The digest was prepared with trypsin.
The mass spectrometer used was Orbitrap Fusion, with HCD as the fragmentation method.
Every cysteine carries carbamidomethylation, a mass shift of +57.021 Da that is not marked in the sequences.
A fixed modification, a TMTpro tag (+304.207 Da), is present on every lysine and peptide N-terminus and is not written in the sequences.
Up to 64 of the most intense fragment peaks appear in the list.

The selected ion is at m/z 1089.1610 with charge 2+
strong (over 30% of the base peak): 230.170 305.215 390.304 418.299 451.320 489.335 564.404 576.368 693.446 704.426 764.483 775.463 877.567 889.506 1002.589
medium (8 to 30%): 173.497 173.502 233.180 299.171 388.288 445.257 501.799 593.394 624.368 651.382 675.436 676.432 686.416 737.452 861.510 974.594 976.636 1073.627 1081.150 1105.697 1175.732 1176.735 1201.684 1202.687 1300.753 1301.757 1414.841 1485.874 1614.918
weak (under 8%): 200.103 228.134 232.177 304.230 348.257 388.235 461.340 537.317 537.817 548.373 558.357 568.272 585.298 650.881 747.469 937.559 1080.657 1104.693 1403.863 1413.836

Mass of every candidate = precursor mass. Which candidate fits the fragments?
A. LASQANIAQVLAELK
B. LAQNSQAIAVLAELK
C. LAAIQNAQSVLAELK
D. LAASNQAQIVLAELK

It's A: LASQANIAQVLAELK.

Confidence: 99%
Explained peaks: y1 = 451.320 | y2 = 564.404 | y3 = 693.446 | y4 = 764.483 | y5 = 877.567 | y6 = 976.636 | y7 = 1104.693 | y8 = 1175.732 | y11^2 = 737.452 | b1 = 418.299 | b2 = 489.335 | b3 = 576.368 | b4 = 704.426 | b5 = 775.463 | b6 = 889.506 | b7 = 1002.589 | b8 = 1073.627 | b9 = 1201.684 | b10 = 1300.753 | b11 = 1413.836 | y3-H2O = 675.436 | b3-H2O = 558.357 | b4-H2O = 686.416 | a1 = 390.304 | a2 = 461.340 | a3 = 548.373 | a4 = 676.432 | a5 = 747.469 | a6 = 861.510 | a7 = 974.594 | prec-NH3^2 = 1080.657 | internal-QA = 200.103 | internal-NI = 228.134 | internal-ANI = 299.171 | tag ion = 305.215 | prec-NH3^2 isotope = 1081.150 | y8 isotope = 1176.735 | b9 isotope = 1202.687